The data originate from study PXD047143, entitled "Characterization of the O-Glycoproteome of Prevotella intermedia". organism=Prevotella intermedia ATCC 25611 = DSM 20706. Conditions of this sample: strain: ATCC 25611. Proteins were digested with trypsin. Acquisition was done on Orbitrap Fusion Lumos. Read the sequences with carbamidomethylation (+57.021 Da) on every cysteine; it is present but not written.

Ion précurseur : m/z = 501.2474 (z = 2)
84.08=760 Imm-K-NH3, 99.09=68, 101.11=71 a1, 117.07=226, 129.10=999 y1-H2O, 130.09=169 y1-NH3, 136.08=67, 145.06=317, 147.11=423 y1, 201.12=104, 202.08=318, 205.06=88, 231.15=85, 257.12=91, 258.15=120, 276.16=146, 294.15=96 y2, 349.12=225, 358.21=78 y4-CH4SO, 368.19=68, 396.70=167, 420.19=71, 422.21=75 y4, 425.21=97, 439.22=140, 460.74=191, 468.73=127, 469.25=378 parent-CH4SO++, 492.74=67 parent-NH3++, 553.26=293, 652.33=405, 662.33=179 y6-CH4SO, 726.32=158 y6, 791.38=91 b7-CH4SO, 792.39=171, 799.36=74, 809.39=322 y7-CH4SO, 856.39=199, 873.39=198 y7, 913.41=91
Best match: KFNW[Trp->Kynurenin]GAM[Oxidation]K
Confidence: 85%
Modified residues: oxidation to kynurenine on W4 and oxidation on M7; Formula: C45H68N12O12S; Calculated monoisotopic mass: 1000.4800 Da; Share of listed intensity explained: 51%; Backbone bonds with an ion: 5 of 7; Observed mass: 1000.480 Da; Order taken from the database: N3-W4, G5-A6